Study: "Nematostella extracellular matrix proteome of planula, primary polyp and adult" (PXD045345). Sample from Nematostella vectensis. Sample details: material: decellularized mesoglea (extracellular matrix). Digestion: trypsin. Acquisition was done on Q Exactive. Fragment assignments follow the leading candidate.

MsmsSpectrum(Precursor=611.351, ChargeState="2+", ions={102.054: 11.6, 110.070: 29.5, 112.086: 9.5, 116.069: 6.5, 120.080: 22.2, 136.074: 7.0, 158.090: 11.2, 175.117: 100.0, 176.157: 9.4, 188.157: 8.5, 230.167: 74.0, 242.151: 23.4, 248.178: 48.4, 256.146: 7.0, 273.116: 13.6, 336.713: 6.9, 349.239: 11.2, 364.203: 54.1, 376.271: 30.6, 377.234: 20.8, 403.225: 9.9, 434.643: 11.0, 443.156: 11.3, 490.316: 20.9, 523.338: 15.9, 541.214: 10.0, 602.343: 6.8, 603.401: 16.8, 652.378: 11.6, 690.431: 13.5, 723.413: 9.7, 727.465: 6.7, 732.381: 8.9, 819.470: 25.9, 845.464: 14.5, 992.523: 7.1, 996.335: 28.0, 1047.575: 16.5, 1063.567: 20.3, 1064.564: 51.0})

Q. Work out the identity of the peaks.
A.
m/z 175.117: y1
m/z 230.167: tag ion
m/z 819.470: b5
m/z 120.080: imm. F
m/z 490.316: b2
m/z 377.234: b1
m/z 603.401: b3
m/z 1047.575: b7
m/z 845.464: y7
m/z 273.116: y2-NH3
m/z 690.431: b4
m/z 102.054: imm. E
m/z 349.239: a1
m/z 158.090: y1-NH3
m/z 403.225: y3
m/z 112.086: imm. R-NH3
m/z 732.381: y6
m/z 602.343: parent-H2O^2

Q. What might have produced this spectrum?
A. [TMT6plex]-FLLSEIDR [0.99]